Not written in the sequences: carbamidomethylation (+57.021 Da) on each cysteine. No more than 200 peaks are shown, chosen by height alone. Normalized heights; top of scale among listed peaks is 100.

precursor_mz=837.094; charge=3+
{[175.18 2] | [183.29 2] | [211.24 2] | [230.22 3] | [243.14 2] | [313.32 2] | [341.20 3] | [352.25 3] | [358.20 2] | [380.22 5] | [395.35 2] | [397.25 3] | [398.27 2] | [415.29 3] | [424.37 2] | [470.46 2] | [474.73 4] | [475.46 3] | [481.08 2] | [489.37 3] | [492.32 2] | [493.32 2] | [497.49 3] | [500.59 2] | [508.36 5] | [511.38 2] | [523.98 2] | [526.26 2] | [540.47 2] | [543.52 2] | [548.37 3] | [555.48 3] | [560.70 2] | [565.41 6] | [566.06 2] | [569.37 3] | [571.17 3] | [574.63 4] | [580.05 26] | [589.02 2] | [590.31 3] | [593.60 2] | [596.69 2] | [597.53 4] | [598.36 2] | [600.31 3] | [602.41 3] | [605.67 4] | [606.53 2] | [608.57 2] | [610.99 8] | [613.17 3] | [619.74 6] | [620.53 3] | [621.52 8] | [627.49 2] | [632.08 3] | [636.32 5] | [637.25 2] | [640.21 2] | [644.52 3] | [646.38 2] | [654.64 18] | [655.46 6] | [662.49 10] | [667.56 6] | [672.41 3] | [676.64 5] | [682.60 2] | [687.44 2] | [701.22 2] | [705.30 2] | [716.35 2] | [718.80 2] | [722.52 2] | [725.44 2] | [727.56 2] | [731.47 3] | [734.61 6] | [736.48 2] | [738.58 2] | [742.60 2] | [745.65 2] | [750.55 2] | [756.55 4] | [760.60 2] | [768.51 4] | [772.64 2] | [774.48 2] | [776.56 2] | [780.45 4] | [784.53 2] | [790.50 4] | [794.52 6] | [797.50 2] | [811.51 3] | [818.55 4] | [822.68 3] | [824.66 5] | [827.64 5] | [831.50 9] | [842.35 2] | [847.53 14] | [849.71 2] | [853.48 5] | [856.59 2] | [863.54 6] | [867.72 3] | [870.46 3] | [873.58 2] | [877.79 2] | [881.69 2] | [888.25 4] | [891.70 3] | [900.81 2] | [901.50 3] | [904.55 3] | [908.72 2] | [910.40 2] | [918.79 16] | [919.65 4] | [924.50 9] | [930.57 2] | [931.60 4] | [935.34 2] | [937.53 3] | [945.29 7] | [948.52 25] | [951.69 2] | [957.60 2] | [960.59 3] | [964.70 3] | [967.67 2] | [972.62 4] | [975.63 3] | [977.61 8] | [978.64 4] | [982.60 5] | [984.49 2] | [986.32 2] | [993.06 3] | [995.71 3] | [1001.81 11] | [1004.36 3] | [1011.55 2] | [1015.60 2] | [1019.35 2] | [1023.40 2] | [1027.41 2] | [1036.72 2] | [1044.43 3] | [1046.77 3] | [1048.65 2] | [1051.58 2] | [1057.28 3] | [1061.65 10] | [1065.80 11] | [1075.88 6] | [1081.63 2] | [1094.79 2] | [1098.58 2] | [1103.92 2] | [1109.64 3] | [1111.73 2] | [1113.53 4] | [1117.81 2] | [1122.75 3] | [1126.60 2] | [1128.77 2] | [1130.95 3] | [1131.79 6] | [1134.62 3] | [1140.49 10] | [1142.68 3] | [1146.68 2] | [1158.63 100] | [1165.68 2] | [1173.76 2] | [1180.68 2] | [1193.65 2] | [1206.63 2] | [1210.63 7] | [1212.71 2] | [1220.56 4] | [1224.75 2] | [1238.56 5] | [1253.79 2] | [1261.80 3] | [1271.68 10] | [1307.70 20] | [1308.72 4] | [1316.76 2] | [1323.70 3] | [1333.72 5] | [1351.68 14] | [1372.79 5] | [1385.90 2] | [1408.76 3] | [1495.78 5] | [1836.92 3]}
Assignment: GNAHKILENCTLPITGKNCVNR
Posterior probability: 0.99
Modified residues: only the fixed ones; Elemental formula: C104H177N35O33S2; Calculated mass: 2508.2689 Da; Explained intensity: 38%; Backbone bonds with an ion: 15 of 21; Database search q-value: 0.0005; Protein: Succinyl-CoA:3-ketoacid-coenzyme A transferase (OXCT1, A0A6J0SSC6); Position in protein: 459-480; Organism: Pogona vitticeps; Precursor neutral mass: 2508.260 Da; Order not shown by the fragments: G1-H4, C19-R22
Marked peaks: y10 (1158.63), y10++ (580.05), y8 (948.52), y7 (847.53), b12 (1351.68), y17++ (1001.81), y18++ (1065.80), y10-H2O (1140.49), y5 (662.49), y11 (1271.68), y9 (1061.65), precursor-H2O+++ (831.50), b17++ (924.50), b9 (977.61), b11-H2O++ or b17-H2O+++ (610.99), b6 (621.52), b7 (734.61), b8 (863.54), b11 (1238.56), b5 (508.36), y12 (1372.79), b4 (380.22), y6 (790.50), b9 M+1 (978.64), y4 (548.37)

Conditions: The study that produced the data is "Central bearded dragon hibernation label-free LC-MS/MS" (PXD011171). Derived from Pogona vitticeps. Protease used: trypsin. These spectra were measured on Orbitrap Fusion Lumos. Low-resolution MS/MS; allow 0.5 m/z on fragment masses.